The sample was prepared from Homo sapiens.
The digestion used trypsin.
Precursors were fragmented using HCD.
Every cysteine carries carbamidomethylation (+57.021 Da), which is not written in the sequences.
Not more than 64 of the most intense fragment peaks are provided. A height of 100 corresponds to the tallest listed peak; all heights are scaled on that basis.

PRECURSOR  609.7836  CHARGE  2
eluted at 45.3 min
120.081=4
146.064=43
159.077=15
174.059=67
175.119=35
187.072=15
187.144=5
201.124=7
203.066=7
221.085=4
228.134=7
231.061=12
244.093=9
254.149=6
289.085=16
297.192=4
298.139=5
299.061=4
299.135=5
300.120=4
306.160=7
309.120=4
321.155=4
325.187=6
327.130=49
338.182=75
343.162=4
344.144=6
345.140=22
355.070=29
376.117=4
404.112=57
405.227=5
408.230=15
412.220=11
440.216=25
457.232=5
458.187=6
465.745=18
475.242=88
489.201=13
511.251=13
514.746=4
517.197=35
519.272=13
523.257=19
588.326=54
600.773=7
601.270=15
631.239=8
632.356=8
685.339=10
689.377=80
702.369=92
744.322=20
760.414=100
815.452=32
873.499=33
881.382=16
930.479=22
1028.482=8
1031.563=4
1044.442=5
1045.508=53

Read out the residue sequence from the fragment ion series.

Precursor (2+) at m/z 609.7836: neutral mass 1217.553 Da.

Series: y; read from: C-terminus; start: water plus a proton (19.018):
y1 175.119: +156.101 = R
y2 338.182: +163.063 = Y
y3 475.242: +137.060 = H
y4 588.326: +113.084 = L/I
y5 702.369: +114.043 = N
y6 815.452: +113.083 = L/I
y7 930.479: +115.027 = D
y8 1045.508: +115.029 = D
From the final y ion to the full peptide (MH+): 173.05 = M with the terminal +42.01

b ladder as read from the N-terminus, with a proton (1.007) as the base:
b1 174.059: +173.052 = M with the terminal +42.01
b2 289.085: +115.026 = D
b3 404.112: +115.027 = D
b4 517.197: +113.085 = L/I
b5 631.239: +114.042 = N
b6 744.322: +113.083 = L/I
b7 881.382: +137.060 = H
b8 1044.442: +163.060 = Y
Delta mass, final b ion to full peptide (MH+ minus water): 156.11 = R

The assignment is (ac)-MDDLNLHYR, and calculation gives its mass as 1217.550 Da. The masses do not tell L from I, so that choice is not read from the ladders.

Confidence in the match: confident
Annotation: y1 at 175.119 | y2 at 338.182 | y3 at 475.242 | y4 at 588.326 | y5 at 702.369 | y6 at 815.452 | y6²⁺ at 408.230 | y7 at 930.479 | y7²⁺ at 465.745 | y8 at 1045.508 | y8²⁺ at 523.257 | b1 at 174.059 | b2 at 289.085 | b3 at 404.112 | b4 at 517.197 | b5 at 631.239 | b6 at 744.322 | b7 at 881.382 | b8 at 1044.442 | y2-NH3 at 321.155 | y5-NH3 at 685.339 | y7-NH3²⁺ at 457.232 | y8-NH3 at 1028.482 | y8-NH3²⁺ at 514.746 | a1 at 146.064 | a3 at 376.117 | a4 at 489.201 | precursor-H2O²⁺ at 600.773 | precursor-NH3²⁺ at 601.270 | int DD-CO at 203.066 | int LN at 228.134 | int DD at 231.061 | int DLN at 343.162 | int DDL at 344.144 | int DDLN at 458.187